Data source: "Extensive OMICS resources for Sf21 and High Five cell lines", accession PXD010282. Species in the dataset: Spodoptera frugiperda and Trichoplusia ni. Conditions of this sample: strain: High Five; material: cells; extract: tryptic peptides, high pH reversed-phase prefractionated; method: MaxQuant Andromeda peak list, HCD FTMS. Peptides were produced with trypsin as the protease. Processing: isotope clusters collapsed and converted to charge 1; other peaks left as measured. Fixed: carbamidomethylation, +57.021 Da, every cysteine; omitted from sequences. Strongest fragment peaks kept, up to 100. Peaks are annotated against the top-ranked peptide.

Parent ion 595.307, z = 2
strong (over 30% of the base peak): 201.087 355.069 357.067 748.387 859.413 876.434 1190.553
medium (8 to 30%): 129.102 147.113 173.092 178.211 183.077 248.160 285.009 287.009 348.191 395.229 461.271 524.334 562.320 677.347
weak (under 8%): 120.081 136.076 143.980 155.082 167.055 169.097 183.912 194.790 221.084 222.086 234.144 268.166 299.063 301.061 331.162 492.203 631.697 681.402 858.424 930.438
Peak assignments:
147.11 y1
234.14 y2
348.19 y3
461.27 y4
562.32 y5
677.35 y6
748.39 y7
876.43 y8
201.09 b2
129.10 y1-H2O
331.16 y3-NH3
858.42 y8-H2O
859.41 y8-NH3
183.08 b2-H2O
173.09 a2
Shortlist:
#1 EAIQADTLNSK, 0.99
Molecular formula: C49H84N14O20
Monoisotopic mass: 1188.5986 Da
Share of listed intensity explained: 44%
Bond coverage: 9 of 10
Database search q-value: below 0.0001
Protein match: RING-type E3 ubiquitin transferase (LOC113504135, A0A7E5WMW4)
Position in protein: 735-745
Residues whose order the peaks leave open: E1-A2